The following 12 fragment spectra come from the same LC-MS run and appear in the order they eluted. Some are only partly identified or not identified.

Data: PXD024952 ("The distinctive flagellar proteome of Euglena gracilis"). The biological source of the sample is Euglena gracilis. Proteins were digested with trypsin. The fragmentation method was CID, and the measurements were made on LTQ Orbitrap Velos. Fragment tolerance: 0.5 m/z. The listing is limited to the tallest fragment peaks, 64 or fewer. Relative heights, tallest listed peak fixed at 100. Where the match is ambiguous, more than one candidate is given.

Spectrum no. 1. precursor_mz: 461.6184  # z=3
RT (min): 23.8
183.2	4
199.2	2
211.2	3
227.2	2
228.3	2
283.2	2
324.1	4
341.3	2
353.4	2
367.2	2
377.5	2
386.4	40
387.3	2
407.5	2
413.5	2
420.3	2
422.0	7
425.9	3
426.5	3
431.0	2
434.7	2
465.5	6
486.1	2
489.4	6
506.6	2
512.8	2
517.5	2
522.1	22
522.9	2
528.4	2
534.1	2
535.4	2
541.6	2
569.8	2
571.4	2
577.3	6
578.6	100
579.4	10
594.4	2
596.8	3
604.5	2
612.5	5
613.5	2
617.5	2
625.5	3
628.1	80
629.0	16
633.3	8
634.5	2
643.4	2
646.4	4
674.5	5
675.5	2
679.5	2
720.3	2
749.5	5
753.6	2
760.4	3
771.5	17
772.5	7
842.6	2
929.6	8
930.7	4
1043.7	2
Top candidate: KVIISAPGKGD[Carbamidomethyl]LK
Posterior probability: 65%
Fragment ions: 578.6 y11++; 628.1 y12++; 386.4 y7++; 522.1 y10++; 771.5 y7; 929.6 y9; 772.5 y7 13C; 422.0 y8++; 489.4 y4; 465.5 y9++; 612.5 b6; 674.5 y6; 930.7 y9 13C; 211.2 b2-NH3; 617.5 y5; 228.3 b2; 613.5 b6 13C; 842.6 y8; 675.5 y6 13C

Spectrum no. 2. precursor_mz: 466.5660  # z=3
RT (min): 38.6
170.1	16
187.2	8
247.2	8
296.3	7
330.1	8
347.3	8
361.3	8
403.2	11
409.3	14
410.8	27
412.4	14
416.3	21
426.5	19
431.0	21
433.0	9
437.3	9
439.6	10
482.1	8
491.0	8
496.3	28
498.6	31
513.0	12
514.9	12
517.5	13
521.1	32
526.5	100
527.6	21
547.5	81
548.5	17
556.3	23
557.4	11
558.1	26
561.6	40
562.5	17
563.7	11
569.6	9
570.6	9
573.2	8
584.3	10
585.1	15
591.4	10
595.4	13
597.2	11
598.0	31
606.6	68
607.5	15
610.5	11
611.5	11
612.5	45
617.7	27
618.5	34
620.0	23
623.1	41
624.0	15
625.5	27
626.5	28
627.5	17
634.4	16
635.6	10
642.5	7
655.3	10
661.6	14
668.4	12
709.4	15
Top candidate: WC[Carbamidomethyl]AEIFHH[Carbamidomethyl]LK
Posterior probability: 50%
Not ruled out: WC[Carbamidomethyl]AEIFH[Carbamidomethyl]HLK 20%
Fragment ions (top candidate): 526.5 y8++; 606.6 y9++; 626.5 b9++; 426.5 y6++; 591.4 y4; 247.2 y5+++; 347.3 b2; 491.0 y7++; 296.3 y4++

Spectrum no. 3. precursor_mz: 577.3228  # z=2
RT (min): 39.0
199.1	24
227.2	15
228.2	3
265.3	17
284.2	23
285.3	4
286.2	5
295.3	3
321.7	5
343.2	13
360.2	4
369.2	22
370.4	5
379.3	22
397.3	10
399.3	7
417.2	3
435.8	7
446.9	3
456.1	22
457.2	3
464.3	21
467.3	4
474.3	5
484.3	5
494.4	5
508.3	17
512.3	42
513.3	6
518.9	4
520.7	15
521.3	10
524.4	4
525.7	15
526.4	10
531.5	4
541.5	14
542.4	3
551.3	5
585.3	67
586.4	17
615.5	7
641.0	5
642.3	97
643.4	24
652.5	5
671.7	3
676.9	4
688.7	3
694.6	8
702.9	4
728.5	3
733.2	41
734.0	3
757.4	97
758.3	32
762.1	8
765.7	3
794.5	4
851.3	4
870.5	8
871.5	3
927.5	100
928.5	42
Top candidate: unassigned

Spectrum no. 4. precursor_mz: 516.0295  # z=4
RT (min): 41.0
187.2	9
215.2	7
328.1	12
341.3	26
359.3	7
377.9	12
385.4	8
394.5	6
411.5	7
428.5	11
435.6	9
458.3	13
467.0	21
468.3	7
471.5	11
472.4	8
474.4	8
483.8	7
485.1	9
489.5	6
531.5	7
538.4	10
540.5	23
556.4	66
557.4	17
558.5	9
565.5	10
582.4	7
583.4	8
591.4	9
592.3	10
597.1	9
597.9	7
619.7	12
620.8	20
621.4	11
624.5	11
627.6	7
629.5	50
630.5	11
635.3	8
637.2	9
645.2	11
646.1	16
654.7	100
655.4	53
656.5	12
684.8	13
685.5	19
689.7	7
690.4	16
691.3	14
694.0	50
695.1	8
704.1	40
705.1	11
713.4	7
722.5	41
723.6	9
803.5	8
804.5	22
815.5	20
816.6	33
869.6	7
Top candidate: RKVEYQQFLDVVSQH[Carbamidomethyl]K
Posterior probability: 70%
Fragment ions: 654.7 b10++; 556.4 y4; 629.5 y10++; 704.1 b11++; 341.3 y2; 540.5 b8++; 804.5 b6; 467.0 b7++; 557.4 y4 13C; 565.5 y9++; 538.4 y4-H2O; 597.1 b9++; 869.6 y7

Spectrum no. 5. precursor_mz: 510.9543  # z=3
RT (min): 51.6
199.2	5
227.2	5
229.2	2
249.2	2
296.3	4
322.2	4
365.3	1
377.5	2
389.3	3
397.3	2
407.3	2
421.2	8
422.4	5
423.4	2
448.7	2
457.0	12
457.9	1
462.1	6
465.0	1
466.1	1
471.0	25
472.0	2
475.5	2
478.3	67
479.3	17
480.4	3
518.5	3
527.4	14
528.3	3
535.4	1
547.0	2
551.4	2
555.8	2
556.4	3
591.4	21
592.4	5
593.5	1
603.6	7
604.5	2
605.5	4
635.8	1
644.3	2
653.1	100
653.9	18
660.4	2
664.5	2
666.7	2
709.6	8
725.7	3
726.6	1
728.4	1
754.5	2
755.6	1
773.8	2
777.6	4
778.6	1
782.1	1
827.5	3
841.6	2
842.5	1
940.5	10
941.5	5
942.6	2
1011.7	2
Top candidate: LLVH[Carbamidomethyl]QEYLGVFR
Posterior probability: 70%
Fragment ions: 653.1 y10++; 478.3 y4; 471.0 b7++; 591.4 y5; 479.3 y4 13C; 527.4 b8++; 940.5 b7; 709.6 y11++; 421.2 y3; 603.6 y9++; 199.2 a2; 227.2 b2; 941.5 b7 13C; 592.4 y5 13C; 296.3 y5++; 777.6 b6; 322.2 y2; 605.5 b10++; 389.3 b6++; 555.8 b9++; 754.5 y6; 778.6 b6 13C; 755.6 y6 13C

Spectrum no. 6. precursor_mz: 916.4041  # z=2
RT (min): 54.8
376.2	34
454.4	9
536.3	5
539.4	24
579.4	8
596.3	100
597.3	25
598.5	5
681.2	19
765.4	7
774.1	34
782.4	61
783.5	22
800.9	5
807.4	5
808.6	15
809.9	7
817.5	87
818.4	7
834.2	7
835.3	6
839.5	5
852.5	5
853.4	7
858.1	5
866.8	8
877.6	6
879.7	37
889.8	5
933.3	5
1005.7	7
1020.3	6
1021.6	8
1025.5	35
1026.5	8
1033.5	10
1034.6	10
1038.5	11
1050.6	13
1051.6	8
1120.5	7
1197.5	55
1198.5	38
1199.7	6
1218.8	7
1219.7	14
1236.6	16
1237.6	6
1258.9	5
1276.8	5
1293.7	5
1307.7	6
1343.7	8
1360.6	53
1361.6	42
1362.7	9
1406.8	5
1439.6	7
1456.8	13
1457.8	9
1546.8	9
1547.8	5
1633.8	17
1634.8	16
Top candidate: VVSWYD[Carbamidomethyl]NEWGYSNR
Posterior probability: 75%
Fragment ions: 596.3 y5; 817.5 y12++; 782.4 y6; 1197.5 y9; 1360.6 y10; 1361.6 y10 13C; 1198.5 y9 13C; 1025.5 y8; 376.2 y3; 774.1 y11++; 597.3 y5 13C; 539.4 y4; 783.5 y6 13C; 681.2 y10++; 1633.8 y12; 1634.8 y12 13C; 1236.6 b9; 808.6 y12-H2O++; 1219.7 b9-NH3; 1050.6 b8; 1456.8 b11; 1033.5 b8-NH3; 1546.8 y11; 1457.8 b11 13C; 454.4 b4-H2O; 1051.6 b8 13C; 1026.5 y8 13C; 579.4 y5-NH3; 1343.7 y10-NH3; 1439.6 b11-NH3; 765.4 y6-NH3; 1237.6 b9 13C; 1293.7 b10; 807.4 b6; 1547.8 y11 13C

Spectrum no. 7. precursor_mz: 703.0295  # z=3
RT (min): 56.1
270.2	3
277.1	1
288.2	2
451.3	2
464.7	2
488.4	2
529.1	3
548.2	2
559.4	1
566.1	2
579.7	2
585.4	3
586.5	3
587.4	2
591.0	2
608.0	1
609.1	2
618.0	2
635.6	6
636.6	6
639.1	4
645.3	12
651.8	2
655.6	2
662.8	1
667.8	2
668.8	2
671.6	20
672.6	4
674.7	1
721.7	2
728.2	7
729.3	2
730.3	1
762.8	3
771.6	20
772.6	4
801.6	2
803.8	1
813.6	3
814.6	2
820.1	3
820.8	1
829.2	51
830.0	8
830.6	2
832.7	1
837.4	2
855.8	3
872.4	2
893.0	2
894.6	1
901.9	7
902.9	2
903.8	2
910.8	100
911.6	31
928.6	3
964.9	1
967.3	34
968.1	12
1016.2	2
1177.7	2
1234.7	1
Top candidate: SSIYDSLATLQN[Deamidated]NLPGEKR
Posterior probability: 45%
Not ruled out: SSIYDSLATLQNN[Deamidated]LPGEKR 45%
Fragment ions (top candidate): 910.8 y16++; 829.2 y15++; 967.3 y17++ or b18++; 771.6 y14++; 671.6 y12++; 645.3 y17+++; 728.2 y13++; 586.5 y5; 270.2 b3-H2O; 529.1 y9++; 813.6 y7; 928.6 y8; 585.4 y10++; 820.1 y15-H2O++; 587.4 y5 13C

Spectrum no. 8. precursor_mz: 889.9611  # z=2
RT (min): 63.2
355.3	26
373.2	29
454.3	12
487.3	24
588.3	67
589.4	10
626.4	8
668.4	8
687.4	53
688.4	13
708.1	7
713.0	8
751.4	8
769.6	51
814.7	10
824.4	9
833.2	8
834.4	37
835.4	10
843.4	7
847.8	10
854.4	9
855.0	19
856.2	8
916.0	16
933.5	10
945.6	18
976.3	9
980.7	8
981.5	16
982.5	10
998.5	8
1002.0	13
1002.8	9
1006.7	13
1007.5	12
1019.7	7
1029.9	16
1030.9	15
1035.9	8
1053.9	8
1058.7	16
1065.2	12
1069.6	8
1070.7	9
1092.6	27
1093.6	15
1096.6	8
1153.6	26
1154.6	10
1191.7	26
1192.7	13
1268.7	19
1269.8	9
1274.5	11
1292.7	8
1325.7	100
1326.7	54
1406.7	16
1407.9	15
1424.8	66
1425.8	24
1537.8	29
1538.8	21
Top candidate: IQIVGDD[Carbamidomethyl]FFVTNPTR
Posterior probability: 70%
Not ruled out: IQIVGD[Carbamidomethyl]DFFVTNPTR 5%
Fragment ions (top candidate): 1325.7 y11; 588.3 y5; 1424.8 y12; 1326.7 y11 13C; 687.4 y6; 769.6 y13++; 834.4 y7; 1537.8 y13; 373.2 y3; 1092.6 b9; 355.3 b3; 1191.7 b10; 1153.6 y9; 1425.8 y12 13C; 487.3 y4; 1538.8 y13 13C; 1268.7 y10; 981.5 y8; 1406.7 b12; 1407.9 b12 13C; 1093.6 b9 13C; 1192.7 b10 13C; 688.4 y6 13C; 454.3 b4; 589.4 y5 13C; 1154.6 y9 13C; 835.4 y7 13C; 982.5 y8 13C; 1269.8 y10 13C; 1292.7 b11; 626.4 b6; 713.0 y12++

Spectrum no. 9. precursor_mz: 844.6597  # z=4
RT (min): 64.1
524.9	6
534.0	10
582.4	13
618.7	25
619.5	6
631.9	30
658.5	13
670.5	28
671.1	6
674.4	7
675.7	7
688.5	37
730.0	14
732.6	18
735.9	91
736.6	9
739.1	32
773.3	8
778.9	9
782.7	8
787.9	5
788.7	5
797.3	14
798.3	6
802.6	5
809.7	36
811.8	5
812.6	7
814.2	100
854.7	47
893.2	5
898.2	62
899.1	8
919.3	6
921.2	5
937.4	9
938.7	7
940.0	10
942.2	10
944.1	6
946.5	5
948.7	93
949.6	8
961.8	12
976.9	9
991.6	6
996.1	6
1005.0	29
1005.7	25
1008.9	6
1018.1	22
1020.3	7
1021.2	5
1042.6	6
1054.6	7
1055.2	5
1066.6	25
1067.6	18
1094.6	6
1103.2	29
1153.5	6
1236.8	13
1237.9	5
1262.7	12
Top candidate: C[Carbamidomethyl]SAEFKDVEPVITSDENIPDDLMALD[Carbamidomethyl]IGPK
Posterior probability: 10%
Not ruled out: C[Carbamidomethyl]SAEFKDVEPVITSDENIPD[Carbamidomethyl]DLMALDIGPK 10%; C[Carbamidomethyl]SAEFKDVEPVITSDENIPDDLM[Carbamidomethyl]ALDIGPK 5%; C[Carbamidomethyl]SAEFKDVEPVITSDENIPDD[Carbamidomethyl]LMALDIGPK 5%
Fragment ions (top candidate): 898.2 y16-H2O++; 688.5 b12++; 739.1 b13++; 631.9 b11++; 1066.6 b9 or b19++; 1018.1 b18++; 582.4 b10++; 961.8 b17++; 1262.7 b11; 534.0 b9++; 937.4 b8; 782.7 b14++; 919.3 b8-H2O

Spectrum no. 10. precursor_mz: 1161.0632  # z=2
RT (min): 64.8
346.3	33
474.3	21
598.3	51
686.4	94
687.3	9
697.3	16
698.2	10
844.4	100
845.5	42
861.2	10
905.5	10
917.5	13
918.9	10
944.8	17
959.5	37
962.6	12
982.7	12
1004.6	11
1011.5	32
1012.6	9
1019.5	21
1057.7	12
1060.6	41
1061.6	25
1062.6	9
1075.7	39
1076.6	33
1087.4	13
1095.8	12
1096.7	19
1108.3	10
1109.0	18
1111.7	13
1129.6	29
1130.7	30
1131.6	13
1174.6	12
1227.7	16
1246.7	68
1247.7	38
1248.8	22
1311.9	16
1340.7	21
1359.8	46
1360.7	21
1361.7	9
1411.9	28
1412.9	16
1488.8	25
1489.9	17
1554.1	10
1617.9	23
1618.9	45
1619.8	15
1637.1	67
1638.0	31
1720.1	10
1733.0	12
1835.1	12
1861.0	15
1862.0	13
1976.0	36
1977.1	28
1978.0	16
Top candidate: none found

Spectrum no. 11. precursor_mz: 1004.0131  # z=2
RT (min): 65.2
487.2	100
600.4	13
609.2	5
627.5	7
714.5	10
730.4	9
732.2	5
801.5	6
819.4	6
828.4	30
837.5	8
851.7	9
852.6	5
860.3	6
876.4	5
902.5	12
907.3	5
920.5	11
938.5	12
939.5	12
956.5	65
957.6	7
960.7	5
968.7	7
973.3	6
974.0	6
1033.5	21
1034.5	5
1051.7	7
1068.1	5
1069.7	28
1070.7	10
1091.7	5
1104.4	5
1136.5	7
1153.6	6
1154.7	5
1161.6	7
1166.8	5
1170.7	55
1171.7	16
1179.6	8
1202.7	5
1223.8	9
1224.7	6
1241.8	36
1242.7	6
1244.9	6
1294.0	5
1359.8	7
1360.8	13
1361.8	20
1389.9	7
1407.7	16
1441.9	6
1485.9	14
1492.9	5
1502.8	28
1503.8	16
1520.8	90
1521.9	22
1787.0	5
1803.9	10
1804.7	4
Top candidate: SSIYDSLATLQNNLPGE[Carbamidomethyl]K
Posterior probability: 55%
Not ruled out: SSIYDSLATLQNNLPGEK[Carbamidomethyl] 20%
Fragment ions (top candidate): 487.2 y4; 1520.8 b14; 956.5 y8; 1170.7 y10; 1241.8 y11; 828.4 y7; 1069.7 y9; 1502.8 b14-H2O; 1521.9 b14 13C; 1033.5 b10-H2O; 1407.7 b13; 1171.7 y10 13C; 600.4 y5; 939.5 y8-NH3; 938.5 b9; 920.5 b9-H2O; 1070.7 y9 13C; 714.5 y6; 851.7 y15-H2O++; 1179.6 b11; 837.5 b8; 957.6 y8 13C; 1161.6 b11-H2O; 819.4 b8-H2O; 1242.7 y11 13C; 1153.6 y10-NH3; 1441.9 y13; 1492.9 a14; 960.7 y17++; 1154.7 y10-NH3 13C; 1034.5 b10-H2O 13C

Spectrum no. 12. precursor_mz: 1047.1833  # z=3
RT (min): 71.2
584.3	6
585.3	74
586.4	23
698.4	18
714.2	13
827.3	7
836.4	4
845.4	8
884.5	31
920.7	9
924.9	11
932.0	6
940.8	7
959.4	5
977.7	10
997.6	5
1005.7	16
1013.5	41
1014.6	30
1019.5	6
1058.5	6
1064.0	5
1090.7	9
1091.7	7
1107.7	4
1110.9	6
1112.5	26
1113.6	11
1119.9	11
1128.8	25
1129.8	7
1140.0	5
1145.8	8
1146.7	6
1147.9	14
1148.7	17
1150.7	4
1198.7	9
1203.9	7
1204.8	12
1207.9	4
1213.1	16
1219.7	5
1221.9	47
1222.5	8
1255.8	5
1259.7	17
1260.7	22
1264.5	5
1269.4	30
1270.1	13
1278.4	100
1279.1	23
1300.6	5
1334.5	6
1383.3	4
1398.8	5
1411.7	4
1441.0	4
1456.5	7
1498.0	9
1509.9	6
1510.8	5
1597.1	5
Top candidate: EVDEQMLNVQNKN[Deamidated]SSYFVEWIPNNIK
Posterior probability: 75%
Not ruled out: EVDEQMLNVQN[Deamidated]KNSSYFVEWIPNNIK 15%
Fragment ions (top candidate): 1278.4 b21++; 585.3 y5; 1221.9 b20++; 1013.5 y8; 884.5 y7; 1112.5 y9; 1128.8 b19++; 586.4 y5 13C; 698.4 y6; 1259.7 y10; 1005.7 b17-H2O++; 1147.9 y19++; 714.2 b6-H2O; 1204.8 y20++; 1113.6 y9 13C; 977.7 y16++; 920.7 y15++; 845.4 b7; 827.3 b7-H2O; 940.8 b16++; 584.3 b5-NH3; 932.0 b16-H2O++; 1058.5 b9; 1509.9 y12; 1300.6 b11; 1398.8 y23++; 1510.8 y12 13C; 959.4 b8; 1064.0 b18++; 1411.7 b12-NH3